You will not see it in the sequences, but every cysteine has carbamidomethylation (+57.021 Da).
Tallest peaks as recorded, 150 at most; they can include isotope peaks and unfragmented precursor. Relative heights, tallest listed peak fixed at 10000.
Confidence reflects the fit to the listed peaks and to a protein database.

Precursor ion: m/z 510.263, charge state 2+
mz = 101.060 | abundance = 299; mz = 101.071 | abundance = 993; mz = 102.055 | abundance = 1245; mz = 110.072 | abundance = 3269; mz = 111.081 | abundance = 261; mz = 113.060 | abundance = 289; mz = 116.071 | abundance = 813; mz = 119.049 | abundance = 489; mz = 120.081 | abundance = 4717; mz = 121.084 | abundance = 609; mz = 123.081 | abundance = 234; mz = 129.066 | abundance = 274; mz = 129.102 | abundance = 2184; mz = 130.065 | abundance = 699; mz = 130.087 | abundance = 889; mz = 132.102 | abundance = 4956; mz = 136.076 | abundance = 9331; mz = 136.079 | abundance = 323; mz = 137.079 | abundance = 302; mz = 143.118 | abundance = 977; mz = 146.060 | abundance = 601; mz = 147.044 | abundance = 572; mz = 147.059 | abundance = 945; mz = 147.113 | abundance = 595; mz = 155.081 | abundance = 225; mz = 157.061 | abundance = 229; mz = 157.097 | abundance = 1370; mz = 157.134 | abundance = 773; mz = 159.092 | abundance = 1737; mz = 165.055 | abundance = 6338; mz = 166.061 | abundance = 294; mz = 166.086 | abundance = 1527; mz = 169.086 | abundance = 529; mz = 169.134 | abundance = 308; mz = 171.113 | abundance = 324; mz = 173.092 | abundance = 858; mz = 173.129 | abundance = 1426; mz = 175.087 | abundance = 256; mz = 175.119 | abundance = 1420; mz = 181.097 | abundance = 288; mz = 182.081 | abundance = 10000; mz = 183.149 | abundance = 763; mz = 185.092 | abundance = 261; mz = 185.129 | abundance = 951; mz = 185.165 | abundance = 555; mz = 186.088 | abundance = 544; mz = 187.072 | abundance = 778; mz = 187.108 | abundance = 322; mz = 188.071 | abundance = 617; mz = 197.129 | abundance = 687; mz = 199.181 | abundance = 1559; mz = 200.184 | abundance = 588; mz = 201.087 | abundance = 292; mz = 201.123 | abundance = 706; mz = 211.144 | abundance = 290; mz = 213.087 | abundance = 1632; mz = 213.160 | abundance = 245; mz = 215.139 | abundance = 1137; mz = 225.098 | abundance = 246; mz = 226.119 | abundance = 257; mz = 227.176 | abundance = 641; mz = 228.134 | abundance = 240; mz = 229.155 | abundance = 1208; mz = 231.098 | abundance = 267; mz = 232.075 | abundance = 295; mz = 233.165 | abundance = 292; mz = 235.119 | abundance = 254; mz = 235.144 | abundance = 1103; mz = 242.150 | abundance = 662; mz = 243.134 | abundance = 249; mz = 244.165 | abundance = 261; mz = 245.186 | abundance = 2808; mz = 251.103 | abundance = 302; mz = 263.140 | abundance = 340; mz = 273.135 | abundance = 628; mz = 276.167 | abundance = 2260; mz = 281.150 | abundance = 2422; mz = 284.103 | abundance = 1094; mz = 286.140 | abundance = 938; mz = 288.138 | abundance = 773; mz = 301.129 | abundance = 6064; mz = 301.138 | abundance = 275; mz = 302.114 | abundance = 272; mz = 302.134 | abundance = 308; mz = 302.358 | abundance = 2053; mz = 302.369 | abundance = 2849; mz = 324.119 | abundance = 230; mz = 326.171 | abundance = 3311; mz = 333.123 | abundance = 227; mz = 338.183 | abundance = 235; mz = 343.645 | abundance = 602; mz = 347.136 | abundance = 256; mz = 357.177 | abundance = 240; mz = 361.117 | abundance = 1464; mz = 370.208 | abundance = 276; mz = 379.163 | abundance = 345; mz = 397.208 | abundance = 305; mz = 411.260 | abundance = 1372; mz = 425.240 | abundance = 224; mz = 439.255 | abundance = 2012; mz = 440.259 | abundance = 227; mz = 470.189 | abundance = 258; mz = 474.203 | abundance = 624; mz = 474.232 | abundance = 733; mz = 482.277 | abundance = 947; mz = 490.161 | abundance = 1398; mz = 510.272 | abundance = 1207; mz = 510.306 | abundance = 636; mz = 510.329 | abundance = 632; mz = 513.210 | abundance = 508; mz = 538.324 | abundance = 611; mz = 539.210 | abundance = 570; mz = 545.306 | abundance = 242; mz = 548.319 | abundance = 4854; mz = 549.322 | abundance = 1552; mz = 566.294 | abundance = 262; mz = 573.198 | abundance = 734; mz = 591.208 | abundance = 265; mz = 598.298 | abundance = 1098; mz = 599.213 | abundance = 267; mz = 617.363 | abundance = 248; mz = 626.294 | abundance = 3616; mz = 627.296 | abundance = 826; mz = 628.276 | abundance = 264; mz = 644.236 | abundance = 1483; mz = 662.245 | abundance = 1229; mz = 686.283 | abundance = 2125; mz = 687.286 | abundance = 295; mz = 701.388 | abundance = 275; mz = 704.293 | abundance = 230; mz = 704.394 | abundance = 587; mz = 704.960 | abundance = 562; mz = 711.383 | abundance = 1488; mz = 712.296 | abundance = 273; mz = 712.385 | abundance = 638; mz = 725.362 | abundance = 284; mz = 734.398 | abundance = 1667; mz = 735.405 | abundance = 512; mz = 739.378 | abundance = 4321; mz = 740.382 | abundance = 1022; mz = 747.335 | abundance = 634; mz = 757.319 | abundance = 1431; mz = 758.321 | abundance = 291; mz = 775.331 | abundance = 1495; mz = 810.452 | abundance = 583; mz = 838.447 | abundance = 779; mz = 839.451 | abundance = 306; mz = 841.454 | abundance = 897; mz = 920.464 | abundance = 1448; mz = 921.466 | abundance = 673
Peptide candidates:
  YHPDLIVY	very high
Modifications: none; Chemical formula: C50H70N10O13; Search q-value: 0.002; Peptide ends: one end was not made by the enzyme
Peak assignments:
immonium H 110.072
immonium Y 136.076
immonium Y 13C 137.079
y1 182.081
y2-18 263.140
a2 273.135
y2 281.150
b2 301.129
b2 13C 302.134
PDL internal 326.171
PDLI internal 439.255
PDLI internal 13C 440.259
b4 513.210
PDLIV internal 538.324
a5 598.298
b5 626.294
b5 13C 627.296
y6-18 701.388
a6 711.383
a6 13C 712.385
b6 739.378
b6 13C 740.382
a7 810.452
b7 838.447
b7 13C 839.451

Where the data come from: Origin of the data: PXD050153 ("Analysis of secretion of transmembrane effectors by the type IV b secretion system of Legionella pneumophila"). The specimen is from Legionella pneumophila. Digestion enzyme: trypsin. The peptide ions were fragmented by HCD; the mass spectrometer was Q Exactive.